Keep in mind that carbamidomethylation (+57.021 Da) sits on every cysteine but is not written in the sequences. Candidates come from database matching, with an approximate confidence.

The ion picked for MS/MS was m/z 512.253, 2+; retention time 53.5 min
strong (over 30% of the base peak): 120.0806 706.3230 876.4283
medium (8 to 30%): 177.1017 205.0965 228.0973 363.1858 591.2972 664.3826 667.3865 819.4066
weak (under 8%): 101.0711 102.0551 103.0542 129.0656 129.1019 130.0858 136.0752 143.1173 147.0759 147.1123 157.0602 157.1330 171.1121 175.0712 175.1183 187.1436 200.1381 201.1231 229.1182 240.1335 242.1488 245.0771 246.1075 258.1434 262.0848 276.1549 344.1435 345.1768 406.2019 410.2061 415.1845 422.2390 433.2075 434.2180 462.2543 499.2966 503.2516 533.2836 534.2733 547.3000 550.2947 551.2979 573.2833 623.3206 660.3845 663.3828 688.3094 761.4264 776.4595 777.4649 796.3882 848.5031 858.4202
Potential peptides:
1) FGIDEVSEK - 99%
PTMs: none | Elemental formula: C45H70N10O17 | Calculated monoisotopic mass: 1022.4920 Da | Intensity explained: 73% | Cleavages seen: 8 of 8 | Precursor neutral mass: 1022.491 Da
Ions assigned: y1 (147.11); y2 (276.15); y3 (363.19); y4 (462.25); y5 (591.30); y6 (706.32); y7 (819.41); y7^2+ (410.21); y8 (876.43); b2 (205.10); b4 (433.21); y1-H2O (129.10); y1-NH3 (130.09); y2-H2O (258.14); y3-H2O (345.18); y5-H2O (573.28); y6-H2O (688.31); y8-H2O (858.42); a2 (177.10); precursor-H2O^2+ (503.25); internal GI-CO (143.12); internal GI (171.11); internal ID-CO (201.12); internal ID (229.12); internal DE (245.08); internal DEV (344.14); internal GIDE (415.18); imm(E) (102.06); imm(F) (120.08)
Another precursor seems to contribute: SSAIIQFQK (2+, m/z 511.29): b2 (175.07); b3 (246.11); y3 (422.24); y4 (550.29); y5 (663.38); y6 (776.46)

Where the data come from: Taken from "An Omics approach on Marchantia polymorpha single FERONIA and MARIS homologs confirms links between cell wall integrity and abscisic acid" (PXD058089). Source organism: Marchantia polymorpha. The sample: run type: fraction series; material: thallus with rhizoids; pooled conditions: Tak-1, Tak-2, Mpfer-1, Mpmri-1; extract: strong cation exchange fractionation; fraction: SCX fraction 6. The enzyme used for digestion was trypsin. Mass spectrometer: Q Exactive Plus. Fragmentation method: HCD.